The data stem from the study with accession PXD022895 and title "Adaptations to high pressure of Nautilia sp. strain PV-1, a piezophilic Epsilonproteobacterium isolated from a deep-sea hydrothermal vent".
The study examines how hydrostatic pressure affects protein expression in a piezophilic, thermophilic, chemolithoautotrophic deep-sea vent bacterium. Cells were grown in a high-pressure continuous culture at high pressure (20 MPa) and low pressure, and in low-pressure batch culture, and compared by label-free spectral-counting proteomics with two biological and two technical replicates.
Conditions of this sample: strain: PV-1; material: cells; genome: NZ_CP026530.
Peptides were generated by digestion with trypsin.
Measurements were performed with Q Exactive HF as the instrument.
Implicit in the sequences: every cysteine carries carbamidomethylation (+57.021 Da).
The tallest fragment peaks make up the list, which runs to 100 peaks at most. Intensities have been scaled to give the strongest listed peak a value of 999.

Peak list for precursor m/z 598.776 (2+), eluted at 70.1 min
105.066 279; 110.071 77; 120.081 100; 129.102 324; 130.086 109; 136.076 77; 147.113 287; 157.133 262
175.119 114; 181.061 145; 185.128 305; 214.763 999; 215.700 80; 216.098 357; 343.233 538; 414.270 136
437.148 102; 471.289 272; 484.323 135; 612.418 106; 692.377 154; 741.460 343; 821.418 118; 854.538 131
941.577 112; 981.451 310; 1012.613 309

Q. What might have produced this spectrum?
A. SQCEFMAPVK (prob. 99%)

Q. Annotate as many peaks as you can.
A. 343.233 [y3], 216.098 [b2], 129.102 [y1-H2O], 981.451 [y8], 147.113 [y1], 692.377 [y6], 414.270 [y4], 821.418 [y7], 130.086 [y1-NH3], 437.148 [int(CEF)], 120.081 [imm F]

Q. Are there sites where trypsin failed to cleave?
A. There are none.

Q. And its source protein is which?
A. Thioesterase superfamily (NAMH_1554, B9L6F5, Nautilia profundicola), residues 72 to 81.